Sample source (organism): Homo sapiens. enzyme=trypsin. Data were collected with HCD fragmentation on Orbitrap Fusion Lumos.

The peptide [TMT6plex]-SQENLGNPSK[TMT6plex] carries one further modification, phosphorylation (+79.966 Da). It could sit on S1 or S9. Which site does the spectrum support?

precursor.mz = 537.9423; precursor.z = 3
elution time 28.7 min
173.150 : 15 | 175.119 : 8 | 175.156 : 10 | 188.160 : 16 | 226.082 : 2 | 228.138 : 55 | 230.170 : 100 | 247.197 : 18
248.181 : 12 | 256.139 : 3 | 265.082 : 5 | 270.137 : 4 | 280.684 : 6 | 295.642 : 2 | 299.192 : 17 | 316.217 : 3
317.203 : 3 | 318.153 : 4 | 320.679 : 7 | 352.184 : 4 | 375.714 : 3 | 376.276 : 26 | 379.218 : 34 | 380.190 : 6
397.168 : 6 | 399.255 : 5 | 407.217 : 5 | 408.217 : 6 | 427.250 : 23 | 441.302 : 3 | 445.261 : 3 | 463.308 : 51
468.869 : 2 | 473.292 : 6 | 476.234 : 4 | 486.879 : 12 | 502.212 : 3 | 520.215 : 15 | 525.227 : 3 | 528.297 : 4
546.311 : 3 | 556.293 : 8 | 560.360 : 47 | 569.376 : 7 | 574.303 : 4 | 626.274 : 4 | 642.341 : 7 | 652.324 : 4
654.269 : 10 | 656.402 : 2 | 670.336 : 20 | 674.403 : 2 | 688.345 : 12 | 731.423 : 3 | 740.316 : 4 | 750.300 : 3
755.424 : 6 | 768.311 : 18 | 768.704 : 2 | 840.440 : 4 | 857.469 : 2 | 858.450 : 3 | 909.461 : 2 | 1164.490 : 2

y2 at 463.308, y3 at 560.360 and b4 at 768.311 will fit S1 but will not fit S9. The modification is on S1: [TMT6plex]-S[Phospho]QENLGNPSK[TMT6plex].

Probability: 0.99
Marked peaks:
376.276	y1 +K[TMT6plex]
463.308	y2 +S
560.360	y3 +P
280.684	y3++
674.403	y4 +N
731.423	y5 +G
397.168	b1 +[TMT6plex]-S[Phospho]
525.227	b2 +Q
654.269	b3 +E
768.311	b4 +N
427.250	b2-H3PO4
556.293	b3-H3PO4
670.336	b4-H3PO4
750.300	b4-H2O
840.440	b6-H3PO4
626.274	a3
740.316	a4
230.170	whole tag